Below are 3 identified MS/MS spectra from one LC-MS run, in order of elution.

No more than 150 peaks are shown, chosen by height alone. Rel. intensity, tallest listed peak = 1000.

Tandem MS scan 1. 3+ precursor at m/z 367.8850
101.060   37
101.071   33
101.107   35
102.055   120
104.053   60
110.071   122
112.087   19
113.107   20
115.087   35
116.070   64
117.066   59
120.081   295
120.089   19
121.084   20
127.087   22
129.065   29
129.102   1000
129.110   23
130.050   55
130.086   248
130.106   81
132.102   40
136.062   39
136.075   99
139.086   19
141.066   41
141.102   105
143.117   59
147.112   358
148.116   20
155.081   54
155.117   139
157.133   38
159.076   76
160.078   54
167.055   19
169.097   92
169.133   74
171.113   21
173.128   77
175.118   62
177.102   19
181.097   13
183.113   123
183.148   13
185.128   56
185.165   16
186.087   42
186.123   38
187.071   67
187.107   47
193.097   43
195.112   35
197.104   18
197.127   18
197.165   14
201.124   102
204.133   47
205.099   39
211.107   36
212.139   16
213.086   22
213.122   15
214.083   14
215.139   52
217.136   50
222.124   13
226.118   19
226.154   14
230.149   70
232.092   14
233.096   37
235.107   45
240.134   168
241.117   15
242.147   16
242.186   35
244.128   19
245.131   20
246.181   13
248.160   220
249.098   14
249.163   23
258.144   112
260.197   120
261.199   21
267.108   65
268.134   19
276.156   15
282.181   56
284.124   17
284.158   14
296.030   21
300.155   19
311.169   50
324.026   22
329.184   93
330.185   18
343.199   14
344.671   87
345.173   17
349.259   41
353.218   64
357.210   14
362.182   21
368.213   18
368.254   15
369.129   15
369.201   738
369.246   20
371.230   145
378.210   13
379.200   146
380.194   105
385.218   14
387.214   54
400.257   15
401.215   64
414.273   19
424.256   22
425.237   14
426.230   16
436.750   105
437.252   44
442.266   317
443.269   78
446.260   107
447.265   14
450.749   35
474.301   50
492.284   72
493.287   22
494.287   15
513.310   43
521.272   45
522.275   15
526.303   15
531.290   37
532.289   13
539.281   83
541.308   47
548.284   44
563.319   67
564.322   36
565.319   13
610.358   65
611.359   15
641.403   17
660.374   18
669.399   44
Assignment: KEIAPALMTK
Assignment confidence: 90%
Organism: Bacillus subtilis
Labelled peaks: 129.102 -> y1-H2O, 147.112 -> y1, 442.266 -> b4, 130.086 -> y1-NH3, 248.160 -> y2, 240.134 -> b2-H2O, 379.200 -> y3, 371.230 -> b3, 102.055 -> Imm-E, 258.144 -> b2, 443.269 -> b4 M+1, 492.284 -> y4, 230.149 -> a2, 563.319 -> y5, 610.358 -> b6, 116.070 -> y2-NH3 2+, 353.218 -> b3-H2O, 104.053 -> Imm-M, 282.181 -> internal IAP, 564.322 -> y5 M+1, 101.107 -> a1, 249.163 -> y2 M+1, 424.256 -> b4-H2O, 493.287 -> y4 M+1, 148.116 -> y1 M+1, 414.273 -> a4, 660.374 -> y6, 213.122 -> b4-NH3 2+, 611.359 -> b6 M+1, 241.117 -> b2-NH3, 494.287 -> y4 M+2, 425.237 -> b4-NH3, 181.097 -> y3-H2O 2+

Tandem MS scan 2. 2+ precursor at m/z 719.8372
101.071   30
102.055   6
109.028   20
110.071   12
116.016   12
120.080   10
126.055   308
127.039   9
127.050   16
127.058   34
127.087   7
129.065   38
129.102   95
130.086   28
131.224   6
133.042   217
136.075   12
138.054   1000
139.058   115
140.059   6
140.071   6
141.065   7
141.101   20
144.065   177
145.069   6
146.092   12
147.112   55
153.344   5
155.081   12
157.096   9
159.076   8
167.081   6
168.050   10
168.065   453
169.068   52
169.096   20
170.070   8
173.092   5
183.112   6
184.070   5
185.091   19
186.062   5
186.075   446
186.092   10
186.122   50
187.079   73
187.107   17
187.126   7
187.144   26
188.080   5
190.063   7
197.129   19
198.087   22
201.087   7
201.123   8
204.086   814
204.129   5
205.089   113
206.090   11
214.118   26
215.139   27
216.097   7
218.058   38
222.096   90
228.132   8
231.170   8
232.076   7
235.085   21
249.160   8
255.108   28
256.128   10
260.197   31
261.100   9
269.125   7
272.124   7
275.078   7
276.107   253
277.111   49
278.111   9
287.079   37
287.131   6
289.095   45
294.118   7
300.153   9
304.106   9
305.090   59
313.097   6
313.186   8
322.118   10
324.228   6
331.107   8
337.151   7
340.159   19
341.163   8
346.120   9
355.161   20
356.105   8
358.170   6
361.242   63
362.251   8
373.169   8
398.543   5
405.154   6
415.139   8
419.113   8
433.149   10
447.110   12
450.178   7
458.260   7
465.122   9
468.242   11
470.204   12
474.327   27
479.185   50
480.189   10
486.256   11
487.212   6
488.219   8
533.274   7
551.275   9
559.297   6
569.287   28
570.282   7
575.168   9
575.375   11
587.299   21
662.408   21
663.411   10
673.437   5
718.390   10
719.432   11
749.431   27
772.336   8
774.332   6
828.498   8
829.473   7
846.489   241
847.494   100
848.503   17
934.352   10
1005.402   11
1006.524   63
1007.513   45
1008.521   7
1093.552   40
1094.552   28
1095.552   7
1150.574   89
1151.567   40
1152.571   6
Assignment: GAC(+57.02)GSC(+57.02)PSSTITLK
Assignment confidence: 90%
Labelled peaks: 846.489 -> y8, 133.042 -> Imm-C(cam), 847.494 -> y8 M+1, 129.102 -> y1-H2O, 1150.574 -> y11, 361.242 -> y3, 1006.524 -> y9, 147.112 -> y1, 289.095 -> b3, 1093.552 -> y10, 129.065 -> b2, 260.197 -> y2, 101.071 -> a2, 1094.552 -> y10 M+1, 130.086 -> y1-NH3, 749.431 -> y7, 474.327 -> y4, 662.408 -> y6, 848.503 -> y8 M+2, 575.375 -> y5, 663.411 -> y6 M+1, 433.149 -> b5, 575.168 -> b6-H2O, 261.100 -> a3, 346.120 -> b4, 415.139 -> b5-H2O, 1095.552 -> y10 M+2, 405.154 -> a5

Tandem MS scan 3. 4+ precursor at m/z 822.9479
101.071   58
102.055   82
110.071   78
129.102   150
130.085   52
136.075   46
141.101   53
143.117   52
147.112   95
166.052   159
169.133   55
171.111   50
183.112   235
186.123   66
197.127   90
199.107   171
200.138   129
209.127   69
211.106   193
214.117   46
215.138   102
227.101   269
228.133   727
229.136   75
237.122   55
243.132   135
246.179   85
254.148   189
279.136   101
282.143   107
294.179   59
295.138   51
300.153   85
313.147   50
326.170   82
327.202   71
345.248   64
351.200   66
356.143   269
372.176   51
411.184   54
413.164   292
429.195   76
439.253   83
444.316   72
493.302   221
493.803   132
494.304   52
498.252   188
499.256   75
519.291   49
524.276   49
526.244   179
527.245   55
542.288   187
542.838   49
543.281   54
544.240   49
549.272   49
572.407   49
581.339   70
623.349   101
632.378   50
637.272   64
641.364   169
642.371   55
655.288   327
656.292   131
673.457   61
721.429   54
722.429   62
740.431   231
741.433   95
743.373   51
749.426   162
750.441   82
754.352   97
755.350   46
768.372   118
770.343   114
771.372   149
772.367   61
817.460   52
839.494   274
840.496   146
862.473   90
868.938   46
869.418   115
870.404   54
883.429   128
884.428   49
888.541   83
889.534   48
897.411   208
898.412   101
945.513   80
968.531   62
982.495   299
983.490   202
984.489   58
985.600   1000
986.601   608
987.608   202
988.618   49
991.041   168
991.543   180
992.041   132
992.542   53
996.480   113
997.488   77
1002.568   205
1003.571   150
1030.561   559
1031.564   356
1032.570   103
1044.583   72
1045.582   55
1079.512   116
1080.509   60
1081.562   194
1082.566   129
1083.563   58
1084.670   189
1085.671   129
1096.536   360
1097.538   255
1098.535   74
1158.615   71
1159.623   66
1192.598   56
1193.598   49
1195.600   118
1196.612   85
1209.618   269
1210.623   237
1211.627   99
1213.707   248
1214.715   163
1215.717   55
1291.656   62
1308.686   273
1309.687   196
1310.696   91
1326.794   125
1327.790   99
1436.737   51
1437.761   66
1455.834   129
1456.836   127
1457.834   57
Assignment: LNVGYSHPVEIVPEEGIEIEVPSQTKVVVK
Assignment confidence: 99%
Organism: Bacillus subtilis
Labelled peaks: 985.600 -> y9, 228.133 -> b2, 986.601 -> y9 M+1, 1096.536 -> b10, 655.288 -> internal PEEGIE, 413.164 -> internal PEEG, 1308.686 -> b12, 356.143 -> internal PEE, 1209.618 -> b11, 1097.538 -> b10 M+1, 1213.707 -> y11, 1210.623 -> b11 M+1, 493.302 -> y9 2+, 987.608 -> y9 M+2, 1309.687 -> b12 M+1, 211.106 -> b2-NH3, 1084.670 -> y10, 542.288 -> internal PSQTK, 991.543 -> y18 2+ M+1, 526.244 -> internal PEEGI, 991.041 -> y18 2+, 1214.715 -> y11 M+1, 129.102 -> y1-H2O, 771.372 -> b7, 493.803 -> y9 2+ M+1, 992.041 -> y18 2+ M+2, 656.292 -> internal PEEGIE M+1, 1455.834 -> y13, 200.138 -> a2, 1085.671 -> y10 M+1, 1456.836 -> y13 M+1, 1326.794 -> y12, 1079.512 -> b10-NH3, 282.143 -> internal EGI-H2O, 1211.627 -> b11 M+2, 1327.790 -> y12 M+1, 754.352 -> b7-NH3, 147.112 -> y1, 1310.696 -> b12 M+2, 300.153 -> internal EGI, 246.179 -> y2, 439.253 -> internal PVEI, 888.541 -> y8, 102.055 -> Imm-E, 326.170 -> internal PVE, 110.071 -> Imm-H, 429.195 -> internal EEGI, 229.136 -> b2 M+1, 1098.535 -> b10 M+2, 444.316 -> y4, 327.202 -> b3, 345.248 -> y3, 1291.656 -> b12-NH3, 673.457 -> y6, 1080.509 -> b10-NH3 M+1, 101.071 -> Imm-Q, 1457.834 -> y13 M+2, 1192.598 -> b11-NH3, 1215.717 -> y11 M+2, 527.245 -> internal PEEGI M+1, 992.542 -> y18 2+ M+3, 130.085 -> y1-NH3, 494.304 -> y9 2+ M+2, 295.138 -> internal PSQ-H2O, 372.176 -> internal EIE, 313.147 -> internal PSQ, 542.838 -> y10 2+, 1193.598 -> b11-NH3 M+1, 988.618 -> y9 M+3, 572.407 -> y5, 755.350 -> b7-NH3 M+1, 136.075 -> Imm-Y

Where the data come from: Organism of origin: Bacillus subtilis subsp. subtilis str. 168. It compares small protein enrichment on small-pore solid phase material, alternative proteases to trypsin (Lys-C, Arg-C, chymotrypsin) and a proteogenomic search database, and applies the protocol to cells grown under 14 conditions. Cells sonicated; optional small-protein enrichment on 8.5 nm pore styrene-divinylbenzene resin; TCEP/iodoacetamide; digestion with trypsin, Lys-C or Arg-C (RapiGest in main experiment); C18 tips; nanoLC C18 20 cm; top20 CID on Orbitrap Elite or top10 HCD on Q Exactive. The sample: strain: 168 trp+; material: cells (intracellular proteins); extract: Lys-C digest; method: Q Exactive, HCD. enzyme=trypsin. MS2 fragmentation method: HCD.